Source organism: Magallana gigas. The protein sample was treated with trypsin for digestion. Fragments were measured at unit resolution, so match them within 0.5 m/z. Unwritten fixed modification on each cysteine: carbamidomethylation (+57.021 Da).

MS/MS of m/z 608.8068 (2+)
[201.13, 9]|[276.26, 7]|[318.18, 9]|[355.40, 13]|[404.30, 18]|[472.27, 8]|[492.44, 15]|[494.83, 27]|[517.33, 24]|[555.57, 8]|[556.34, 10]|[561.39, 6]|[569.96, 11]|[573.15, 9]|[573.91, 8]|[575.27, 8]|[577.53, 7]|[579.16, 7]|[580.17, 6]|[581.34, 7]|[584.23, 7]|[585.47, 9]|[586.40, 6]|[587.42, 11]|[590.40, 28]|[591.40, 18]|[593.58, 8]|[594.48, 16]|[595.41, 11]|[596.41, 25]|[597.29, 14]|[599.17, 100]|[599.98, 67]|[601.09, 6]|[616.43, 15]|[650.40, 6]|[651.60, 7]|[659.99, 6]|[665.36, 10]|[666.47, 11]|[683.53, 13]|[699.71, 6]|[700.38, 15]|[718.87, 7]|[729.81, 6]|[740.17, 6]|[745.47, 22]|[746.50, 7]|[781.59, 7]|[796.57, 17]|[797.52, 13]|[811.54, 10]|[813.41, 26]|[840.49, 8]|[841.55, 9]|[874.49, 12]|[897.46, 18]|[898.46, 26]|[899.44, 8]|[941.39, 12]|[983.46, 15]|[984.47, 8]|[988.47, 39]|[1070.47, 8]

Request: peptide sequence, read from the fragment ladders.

A precursor at m/z 608.8068 with charge 2+ means a neutral mass of 1215.599 Da.

Stepping through the y ions from the C-terminus, beginning from water plus a proton (19.018):
y2 276.26: +257.24 = tentatively A + W, or C(+57.02) + P, or E + K/Q, or R + T, order unknown
y3 404.30: +128.04 = K/Q
y4 517.33: +113.03 = L/I
y5 616.43: +99.10 = V
y6 745.47: +129.04 = E
y7 874.49: +129.02 = E
y8 988.47: +113.98 = N
Intact peptide (MH+) less the final y ion: 228.14 = tentatively D + L/I, or E + V, or M + P, or N + N, order unknown

b series, read from the N-terminus, beginning at a proton (1.007):
b 472.27: +471.26 = residues left unassigned
b 700.38: +228.11 = tentatively D + L/I, or E + V, or M + P, or N + N, order unknown
b 813.41: +113.03 = L/I
b 941.39: +127.98 = K/Q
b 1070.47: +129.08 = E
Final b -> MH+ less water: 128.13 = K/Q

These singly charged ions give only part of the sequence: (228.14 Da)NEEVL(K/Q)E(K/Q). L stands for leucine or isoleucine, which have the same mass.

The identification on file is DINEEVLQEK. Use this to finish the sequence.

Gap 228.14 -> DI (228.111)
Total: 1215.598 Da calculated, 1215.599 Da from the precursor.

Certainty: very strong
Fragment ions:
* 988.47 = y8
* 494.83 = y8++
* 813.41 = b7
* 517.33 = y4
* 745.47 = y6
* 404.30 = y3
* 700.38 = b6
* 616.43 = y5
* 941.39 = b8
* 874.49 = y7
* 201.13 = a2
* 1070.47 = b9
* 472.27 = b4
* 276.26 = y2
* 584.23 = b5-NH3
* 746.50 = y6 M+1